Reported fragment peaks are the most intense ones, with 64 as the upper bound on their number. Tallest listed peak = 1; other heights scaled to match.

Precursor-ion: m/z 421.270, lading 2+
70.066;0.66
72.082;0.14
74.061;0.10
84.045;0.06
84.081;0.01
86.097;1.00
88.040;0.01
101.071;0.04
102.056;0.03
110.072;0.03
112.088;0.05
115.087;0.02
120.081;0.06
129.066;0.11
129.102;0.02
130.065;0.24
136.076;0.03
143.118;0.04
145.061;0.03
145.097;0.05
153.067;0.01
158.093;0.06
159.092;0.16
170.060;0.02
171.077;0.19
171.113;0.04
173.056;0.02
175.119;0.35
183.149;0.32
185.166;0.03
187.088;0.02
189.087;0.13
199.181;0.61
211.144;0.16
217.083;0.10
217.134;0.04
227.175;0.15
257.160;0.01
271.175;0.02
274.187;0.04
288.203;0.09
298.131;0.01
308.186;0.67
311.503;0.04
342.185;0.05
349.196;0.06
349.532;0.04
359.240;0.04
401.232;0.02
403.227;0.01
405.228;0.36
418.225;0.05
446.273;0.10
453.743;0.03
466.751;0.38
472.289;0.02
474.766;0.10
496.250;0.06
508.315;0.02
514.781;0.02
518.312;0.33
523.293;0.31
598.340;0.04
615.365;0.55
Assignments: P immonium = 70.066, V immonium = 72.082, L/I immonium = 86.097, R-NH3 immonium = 112.088, y1-NH3 = 158.093, y1 = 175.119, LP-CO internal = 183.149, a2 = 199.181, LP internal = 211.144, b2 = 227.175, y2-NH3 = 257.160, y2 = 274.187, y5++ = 308.186, PLM internal = 342.185, y3 = 405.228, y4 = 518.312, y5-NH3 = 598.340, y5 = 615.365
Plausible peptides:
* LLPLMVR 99%
Mods: none
Molecular formula: C39H72N10O8S
Matched intensity: 64%
Protein match: Uncharacterized protein (FRAAL6476, Q0RBT5)

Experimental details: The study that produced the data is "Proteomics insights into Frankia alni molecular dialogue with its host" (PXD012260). Sample species: Frankia alni ACN14a. Sample details: strain: ACN14a. The sample was digested using trypsin. The experiment used Q Exactive as its mass spectrometer.